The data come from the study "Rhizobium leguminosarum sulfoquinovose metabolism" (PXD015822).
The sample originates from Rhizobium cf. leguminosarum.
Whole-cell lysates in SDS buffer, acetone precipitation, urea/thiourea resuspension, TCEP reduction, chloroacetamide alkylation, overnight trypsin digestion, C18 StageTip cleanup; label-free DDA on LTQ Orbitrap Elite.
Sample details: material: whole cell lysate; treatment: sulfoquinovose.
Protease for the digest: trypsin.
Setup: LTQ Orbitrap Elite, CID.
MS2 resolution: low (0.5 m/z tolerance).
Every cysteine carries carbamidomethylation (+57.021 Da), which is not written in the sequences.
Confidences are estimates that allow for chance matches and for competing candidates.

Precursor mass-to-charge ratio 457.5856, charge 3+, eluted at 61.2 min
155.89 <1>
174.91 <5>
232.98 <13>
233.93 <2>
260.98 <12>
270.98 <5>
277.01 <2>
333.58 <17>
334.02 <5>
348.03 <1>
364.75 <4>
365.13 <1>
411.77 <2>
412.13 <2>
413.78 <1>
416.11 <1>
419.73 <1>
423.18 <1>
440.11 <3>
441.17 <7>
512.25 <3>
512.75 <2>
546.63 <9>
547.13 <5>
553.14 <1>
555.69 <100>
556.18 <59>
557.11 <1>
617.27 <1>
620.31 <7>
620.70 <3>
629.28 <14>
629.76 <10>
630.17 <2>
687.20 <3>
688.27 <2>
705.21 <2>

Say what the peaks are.
333.58 (y5^2), 512.25 (y8^2), 555.69 (y9^2), 629.28 (y10^2), 260.98 (b2), 620.31 (y10-18^2), 232.98 (a2)

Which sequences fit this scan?
IFSIEDIHQIR
Match probability: 0.99

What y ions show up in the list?
y5, y8, y9 and y10.

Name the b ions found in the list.
b2.

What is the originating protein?
Plasmid partitioning protein RepA (A4U53_34950, A0A179BAW2, Rhizobium leguminosarum), residues 86 to 96; the same sequence is also encoded elsewhere (other genes: 4).

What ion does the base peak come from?
m/z 555.69 is labelled y9^2, which refers to the last 9 residues (SIEDIHQIR), charge 2+.